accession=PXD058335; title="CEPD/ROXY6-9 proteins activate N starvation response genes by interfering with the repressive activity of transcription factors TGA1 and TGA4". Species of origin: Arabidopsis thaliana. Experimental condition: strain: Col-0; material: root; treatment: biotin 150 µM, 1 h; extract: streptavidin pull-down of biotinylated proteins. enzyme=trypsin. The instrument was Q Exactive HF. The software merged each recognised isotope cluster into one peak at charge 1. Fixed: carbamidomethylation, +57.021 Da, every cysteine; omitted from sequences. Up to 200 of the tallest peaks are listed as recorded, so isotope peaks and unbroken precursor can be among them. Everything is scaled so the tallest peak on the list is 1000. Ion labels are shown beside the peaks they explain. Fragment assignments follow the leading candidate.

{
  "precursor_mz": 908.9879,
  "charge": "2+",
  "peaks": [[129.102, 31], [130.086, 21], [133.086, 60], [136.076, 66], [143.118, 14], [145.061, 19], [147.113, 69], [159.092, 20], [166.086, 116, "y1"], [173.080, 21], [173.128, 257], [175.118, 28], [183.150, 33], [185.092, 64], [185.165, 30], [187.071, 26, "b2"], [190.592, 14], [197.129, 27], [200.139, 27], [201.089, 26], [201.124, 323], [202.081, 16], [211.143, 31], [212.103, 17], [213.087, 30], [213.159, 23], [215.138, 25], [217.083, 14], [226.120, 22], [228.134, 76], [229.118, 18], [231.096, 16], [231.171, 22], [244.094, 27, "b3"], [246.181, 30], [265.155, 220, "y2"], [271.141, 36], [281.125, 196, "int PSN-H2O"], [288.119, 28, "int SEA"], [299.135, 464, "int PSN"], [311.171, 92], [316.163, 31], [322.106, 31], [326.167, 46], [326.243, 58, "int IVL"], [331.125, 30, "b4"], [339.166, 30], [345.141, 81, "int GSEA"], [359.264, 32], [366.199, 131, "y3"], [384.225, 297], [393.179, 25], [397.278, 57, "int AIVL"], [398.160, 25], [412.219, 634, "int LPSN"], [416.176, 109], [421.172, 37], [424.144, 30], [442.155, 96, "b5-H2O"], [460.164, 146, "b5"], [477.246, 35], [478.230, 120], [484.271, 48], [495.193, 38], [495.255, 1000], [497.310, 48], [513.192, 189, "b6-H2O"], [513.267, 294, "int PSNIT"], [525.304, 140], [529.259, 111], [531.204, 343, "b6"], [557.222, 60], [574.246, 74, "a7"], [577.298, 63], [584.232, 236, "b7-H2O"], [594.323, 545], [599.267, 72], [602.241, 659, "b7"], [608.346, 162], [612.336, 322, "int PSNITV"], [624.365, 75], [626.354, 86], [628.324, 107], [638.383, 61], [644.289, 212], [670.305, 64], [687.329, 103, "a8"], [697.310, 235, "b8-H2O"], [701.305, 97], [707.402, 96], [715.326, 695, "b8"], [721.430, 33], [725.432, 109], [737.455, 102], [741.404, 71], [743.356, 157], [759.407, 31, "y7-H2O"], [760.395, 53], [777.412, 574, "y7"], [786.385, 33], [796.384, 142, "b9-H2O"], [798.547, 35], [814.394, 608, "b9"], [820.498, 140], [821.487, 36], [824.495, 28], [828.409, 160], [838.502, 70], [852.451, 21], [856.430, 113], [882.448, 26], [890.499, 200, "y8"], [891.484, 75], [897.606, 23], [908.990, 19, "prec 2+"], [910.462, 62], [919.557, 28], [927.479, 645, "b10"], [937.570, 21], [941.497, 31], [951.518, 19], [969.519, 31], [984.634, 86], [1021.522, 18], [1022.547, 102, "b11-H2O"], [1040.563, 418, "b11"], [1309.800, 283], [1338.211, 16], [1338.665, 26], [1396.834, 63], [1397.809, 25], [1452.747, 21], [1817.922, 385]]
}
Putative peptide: ADGSEAAIVLLPSNITVF
ID confidence: very high, 99%
Modifications: none | Molecular formula: C82H133N19O27 | Precursor error: -0.3 ppm | Share of listed intensity explained: 51% | Cleavages seen: 13 of 17 | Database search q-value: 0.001 | Precursor neutral mass: 1815.961 Da